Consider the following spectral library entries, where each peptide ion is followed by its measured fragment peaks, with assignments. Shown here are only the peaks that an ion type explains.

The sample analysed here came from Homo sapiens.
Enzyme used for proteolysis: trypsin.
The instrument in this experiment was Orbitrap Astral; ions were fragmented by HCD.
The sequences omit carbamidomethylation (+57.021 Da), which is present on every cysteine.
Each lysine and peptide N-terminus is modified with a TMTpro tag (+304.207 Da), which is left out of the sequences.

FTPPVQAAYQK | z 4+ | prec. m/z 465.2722
120.081	10	Imm-F
136.075	71	Imm-Y
172.108	4	int(QA-CO)
200.103	14	int(QA)
271.141	4	int(QAA)
281.679	17	y2-NH3++
290.190	5	y2++
292.130	6	int(YQ)
294.182	10	int(PPV)
305.212	16	whole tag
325.188	19	int(PVQ)
371.725	4	y3++
396.221	11	int(PVQA)
422.237	24	int(PPVQ)
424.287	9	a1
451.320	100	y1
452.283	50	b1
493.280	10	int(PPVQA)
506.788	4	y6++
525.336	10	a2
535.319	24	b2-H2O
553.330	98	b2
561.364	5	y2-H2O
562.352	31	y2-NH3
564.315	10	int(PPVQAA)
579.379	32	y2
604.848	7	y8++
653.373	23	y9++
742.439	18	y3
813.479	8	y4
846.504	43	b5
867.493	11	y5-NH3
1012.575	6	y6
Estimated confidence: confident

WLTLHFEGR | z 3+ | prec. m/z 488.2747
110.071	100	Imm-H
112.087	4	Imm-R-NH3
120.081	7	Imm-F
157.107	6	y1-H2O
158.093	9	y1-NH3
159.092	17	Imm-W
175.119	17	y1
215.114	11	y2-NH3
232.140	40	y2
251.149	9	int(LH)
257.139	10	int(HF-CO)
285.133	18	int(HF)
305.214	16	whole tag
323.158	49	y5++
361.181	20	y3
430.222	3	y7++
463.297	24	a1
491.224	7	y4-NH3
491.293	74	b1
508.250	70	y4
576.380	8	a2
604.375	41	b2
616.340	4	b7++
628.284	9	y5-NH3
645.308	55	y5
687.414	19	b3-H2O
705.423	34	b3
758.395	18	y6
790.517	8	a4
800.499	22	b4-H2O
818.508	13	b4
859.448	19	y7
972.521	26	y8
Estimated confidence: confident